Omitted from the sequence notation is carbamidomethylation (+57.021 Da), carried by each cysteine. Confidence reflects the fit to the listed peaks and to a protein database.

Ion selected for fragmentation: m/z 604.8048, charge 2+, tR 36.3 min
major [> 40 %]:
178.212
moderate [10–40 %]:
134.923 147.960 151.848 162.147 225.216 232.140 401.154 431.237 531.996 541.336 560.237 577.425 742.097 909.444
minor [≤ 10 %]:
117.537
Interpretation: GK[GG]DSLYAQGR (0.90)
Formula: C50H81N17O18
Backbone bonds with an ion: 3 of 9
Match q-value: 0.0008
Measured neutral mass: 1207.595 Da
Order not fixed by the main ion series: G1-K2, D3-Y6, A7-Q8, G9-R10
What each peak is:
m/z 232.140: y2
m/z 431.237: y4
m/z 909.444: y8

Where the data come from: The sample under study is from Homo sapiens. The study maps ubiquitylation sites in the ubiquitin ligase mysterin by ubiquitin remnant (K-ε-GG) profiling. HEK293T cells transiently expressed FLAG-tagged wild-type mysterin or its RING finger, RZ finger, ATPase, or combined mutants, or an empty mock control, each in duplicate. Recorded for this sample: strain: HEK293T; material: cells; genotype: mysterin RING finger and RZ finger mutant (H4014N/H4509A) overexpression; extract: K-ε-GG ubiquitin remnant peptide enrichment. The peptides result from digestion with trypsin. Spectra were recorded on Orbitrap Fusion Lumos using HCD fragmentation.